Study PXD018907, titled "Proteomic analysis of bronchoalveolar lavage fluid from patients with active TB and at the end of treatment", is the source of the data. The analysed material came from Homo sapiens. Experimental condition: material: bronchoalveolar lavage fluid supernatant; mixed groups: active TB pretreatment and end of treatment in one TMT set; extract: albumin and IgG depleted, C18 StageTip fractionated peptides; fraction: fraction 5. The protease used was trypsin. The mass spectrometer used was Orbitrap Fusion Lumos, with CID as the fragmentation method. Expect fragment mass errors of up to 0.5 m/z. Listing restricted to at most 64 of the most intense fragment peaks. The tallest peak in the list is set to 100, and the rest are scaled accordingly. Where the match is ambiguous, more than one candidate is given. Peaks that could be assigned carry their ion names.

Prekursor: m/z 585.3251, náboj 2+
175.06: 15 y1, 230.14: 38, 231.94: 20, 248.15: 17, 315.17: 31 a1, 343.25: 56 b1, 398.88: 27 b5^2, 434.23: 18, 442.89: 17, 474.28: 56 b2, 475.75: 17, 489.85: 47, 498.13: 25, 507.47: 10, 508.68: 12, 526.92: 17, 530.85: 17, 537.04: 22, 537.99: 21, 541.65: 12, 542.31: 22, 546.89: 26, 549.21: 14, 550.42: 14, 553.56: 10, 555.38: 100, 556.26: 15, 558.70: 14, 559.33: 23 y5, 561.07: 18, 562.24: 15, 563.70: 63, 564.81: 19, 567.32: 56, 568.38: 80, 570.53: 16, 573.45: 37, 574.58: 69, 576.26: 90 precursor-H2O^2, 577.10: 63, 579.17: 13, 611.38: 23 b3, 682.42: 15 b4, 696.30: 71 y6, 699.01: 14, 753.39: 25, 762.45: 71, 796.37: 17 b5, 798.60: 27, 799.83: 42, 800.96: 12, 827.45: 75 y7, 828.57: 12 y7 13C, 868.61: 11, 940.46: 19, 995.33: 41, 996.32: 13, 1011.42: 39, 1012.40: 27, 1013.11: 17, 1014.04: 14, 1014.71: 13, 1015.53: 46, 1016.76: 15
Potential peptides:
1. (tmt)-LMHANAQR	very high
PTMs: a TMT 6/10/11-plex tag on the N-terminus | Molecular formula: C46[13C]4H85N16[15N]O13S | Error: +1.6 ppm | Share of listed intensity explained: 27% | Backbone bonds with an ion: 6 of 7 | From protein: Gamma-interferon-inducible lysosomal thiol reductase (IFI30, P13284) | Location: 187-194 | Organism: Homo sapiens | Neutral mass: 1168.636 Da | Peptide ends: one end was not made by the enzyme | Residues whose order the peaks leave open: A6-Q7